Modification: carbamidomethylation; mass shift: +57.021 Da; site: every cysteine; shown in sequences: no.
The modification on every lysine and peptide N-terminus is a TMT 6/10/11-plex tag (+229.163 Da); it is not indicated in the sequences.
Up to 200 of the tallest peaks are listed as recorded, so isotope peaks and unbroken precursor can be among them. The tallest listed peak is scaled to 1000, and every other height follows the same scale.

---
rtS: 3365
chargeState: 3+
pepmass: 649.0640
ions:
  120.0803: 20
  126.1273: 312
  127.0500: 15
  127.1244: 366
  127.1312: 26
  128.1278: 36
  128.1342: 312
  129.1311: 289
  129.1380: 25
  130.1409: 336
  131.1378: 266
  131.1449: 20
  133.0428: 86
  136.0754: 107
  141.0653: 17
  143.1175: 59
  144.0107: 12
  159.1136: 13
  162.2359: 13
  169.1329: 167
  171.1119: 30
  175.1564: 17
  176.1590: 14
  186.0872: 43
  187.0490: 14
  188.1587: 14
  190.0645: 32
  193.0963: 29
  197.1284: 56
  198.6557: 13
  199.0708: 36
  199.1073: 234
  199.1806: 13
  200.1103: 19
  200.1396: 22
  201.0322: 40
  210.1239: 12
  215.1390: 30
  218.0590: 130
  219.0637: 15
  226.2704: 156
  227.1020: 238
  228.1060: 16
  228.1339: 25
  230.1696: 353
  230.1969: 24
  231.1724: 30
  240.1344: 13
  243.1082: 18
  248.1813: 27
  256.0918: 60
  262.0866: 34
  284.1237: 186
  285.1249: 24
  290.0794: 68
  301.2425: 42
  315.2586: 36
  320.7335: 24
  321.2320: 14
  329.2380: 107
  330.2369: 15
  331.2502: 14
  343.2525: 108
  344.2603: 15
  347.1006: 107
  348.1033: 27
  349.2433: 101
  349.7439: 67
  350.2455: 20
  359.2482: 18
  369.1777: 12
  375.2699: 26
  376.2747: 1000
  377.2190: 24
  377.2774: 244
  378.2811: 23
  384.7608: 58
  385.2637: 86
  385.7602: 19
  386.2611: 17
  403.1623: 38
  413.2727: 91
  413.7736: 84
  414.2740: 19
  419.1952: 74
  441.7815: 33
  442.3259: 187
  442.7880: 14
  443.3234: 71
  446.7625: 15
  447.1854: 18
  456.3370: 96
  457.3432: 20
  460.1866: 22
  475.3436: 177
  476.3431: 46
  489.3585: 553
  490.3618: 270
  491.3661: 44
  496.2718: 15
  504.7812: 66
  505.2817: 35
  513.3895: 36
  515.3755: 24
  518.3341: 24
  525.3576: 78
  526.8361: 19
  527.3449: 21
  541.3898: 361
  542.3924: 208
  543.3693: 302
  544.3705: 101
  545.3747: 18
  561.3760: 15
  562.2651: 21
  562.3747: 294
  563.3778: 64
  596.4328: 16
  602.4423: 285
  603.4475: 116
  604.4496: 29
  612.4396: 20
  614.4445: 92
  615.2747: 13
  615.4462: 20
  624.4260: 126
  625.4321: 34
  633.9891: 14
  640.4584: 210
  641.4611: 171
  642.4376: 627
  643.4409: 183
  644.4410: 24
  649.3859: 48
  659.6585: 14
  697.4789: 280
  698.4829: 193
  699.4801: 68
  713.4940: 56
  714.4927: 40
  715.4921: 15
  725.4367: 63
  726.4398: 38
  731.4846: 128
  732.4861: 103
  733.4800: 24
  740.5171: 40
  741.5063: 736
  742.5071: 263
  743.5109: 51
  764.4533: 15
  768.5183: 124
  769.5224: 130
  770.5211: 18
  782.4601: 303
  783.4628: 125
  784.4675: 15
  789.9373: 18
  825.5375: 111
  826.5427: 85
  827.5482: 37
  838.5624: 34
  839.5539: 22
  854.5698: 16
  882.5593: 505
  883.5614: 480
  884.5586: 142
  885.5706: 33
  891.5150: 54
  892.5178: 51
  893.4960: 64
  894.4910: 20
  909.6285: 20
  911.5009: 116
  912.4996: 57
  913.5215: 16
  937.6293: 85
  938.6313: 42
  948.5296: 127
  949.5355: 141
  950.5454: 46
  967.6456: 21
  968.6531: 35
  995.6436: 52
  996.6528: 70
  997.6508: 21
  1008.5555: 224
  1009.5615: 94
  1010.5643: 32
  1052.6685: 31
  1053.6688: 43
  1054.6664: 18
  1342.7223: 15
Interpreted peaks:
reporter ion 126.1273
reporter ion 127.1244
reporter ion 127.1312
reporter ion 128.1278
reporter ion 128.1342
reporter ion 129.1311
reporter ion 129.1380
reporter ion 130.1409
reporter ion 131.1378
reporter ion 131.1449
immonium Y 136.0754
intact tag 230.1696
intact tag 13C 231.1724
int PEG 284.1237
int PEG 13C 285.1249
a1 315.2586
b1 343.2525
y1-NH3 359.2482
y1 376.2747
y1 13C 377.2774
y1 13C2 378.2811
int PEGY 447.1854
b2 456.3370
b2 13C 457.3432
y2 475.3436
y2 13C 476.3431
y7-NH3^2 496.2718
y7^2 504.7812
y7^2 13C 505.2817
a3 515.3755
b3-H2O 525.3576
b3 543.3693
b3 13C 544.3705
b3 13C2 545.3747
y3 562.3747
y3 13C 563.3778
a4 614.4445
a4 13C 615.4462
b4-H2O 624.4260
b4-H2O 13C 625.4321
b4 642.4376
b4 13C 643.4409
b4 13C2 644.4410
y4 725.4367
y4 13C 726.4398
b5 741.5063
b5 13C 742.5071
b5 13C2 743.5109
y5-H2O 764.4533
y5 782.4601
y5 13C 783.4628
y5 13C2 784.4675
b6 838.5624
y6-H2O 893.4960
a7 909.6285
y6 911.5009
y6 13C 912.4996
b7 937.6293
b7 13C 938.6313
y7 1008.5555
y7 13C 1009.5615
y7 13C2 1010.5643
Sequence: LLSVVPVPEGYSVK
Confidence: confident, 99%
Alternatives: none
Matched intensity: 49%; Bonds covered: 13 of 13; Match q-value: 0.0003; Source protein: Adipose-secreted signaling protein (ADISSP, Q9GZN8); Order taken from the database: none

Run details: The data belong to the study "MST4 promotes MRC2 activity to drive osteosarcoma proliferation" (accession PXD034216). The sample was obtained from Homo sapiens. Sample conditions: strain: SaOS-2; material: osteosarcoma cells; tmt mix: MST4 overexpression and empty vector control, three replicates each. Protein digestion was performed with trypsin. Run on Orbitrap Fusion, fragmented with HCD.